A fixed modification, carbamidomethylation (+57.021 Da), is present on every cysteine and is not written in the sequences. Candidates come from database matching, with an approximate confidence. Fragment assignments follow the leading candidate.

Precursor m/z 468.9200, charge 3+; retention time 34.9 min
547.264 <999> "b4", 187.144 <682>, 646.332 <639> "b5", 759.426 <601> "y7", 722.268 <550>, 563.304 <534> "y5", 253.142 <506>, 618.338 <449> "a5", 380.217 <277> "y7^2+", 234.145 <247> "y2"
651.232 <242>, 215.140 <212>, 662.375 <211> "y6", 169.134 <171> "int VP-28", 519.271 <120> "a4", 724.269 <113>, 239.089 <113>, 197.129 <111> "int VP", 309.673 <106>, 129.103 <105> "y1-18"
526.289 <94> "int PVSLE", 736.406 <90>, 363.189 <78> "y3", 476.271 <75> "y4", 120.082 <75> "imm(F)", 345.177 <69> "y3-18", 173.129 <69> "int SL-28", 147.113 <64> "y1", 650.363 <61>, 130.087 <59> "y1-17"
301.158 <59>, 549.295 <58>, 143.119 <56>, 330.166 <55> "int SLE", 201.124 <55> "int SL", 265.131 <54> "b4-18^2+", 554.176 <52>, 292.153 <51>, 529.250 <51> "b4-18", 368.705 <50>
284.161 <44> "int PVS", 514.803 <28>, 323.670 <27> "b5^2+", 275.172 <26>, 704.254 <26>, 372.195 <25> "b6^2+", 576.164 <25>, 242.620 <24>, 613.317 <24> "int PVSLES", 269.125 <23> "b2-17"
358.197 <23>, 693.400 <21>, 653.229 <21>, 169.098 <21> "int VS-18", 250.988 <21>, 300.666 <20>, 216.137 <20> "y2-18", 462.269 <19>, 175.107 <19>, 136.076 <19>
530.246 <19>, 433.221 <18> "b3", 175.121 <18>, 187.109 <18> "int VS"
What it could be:
#1 ERFNVPVSLESK [confident, 99%]
Elemental formula: C62H101N17O20
Calculated monoisotopic mass: 1403.7409 Da
Precursor error: -1.9 ppm
Share of listed intensity explained: 62%
Order not shown by the fragments: E1-F3

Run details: The sample was sourced from Homo sapiens. Fragmentation technique: HCD.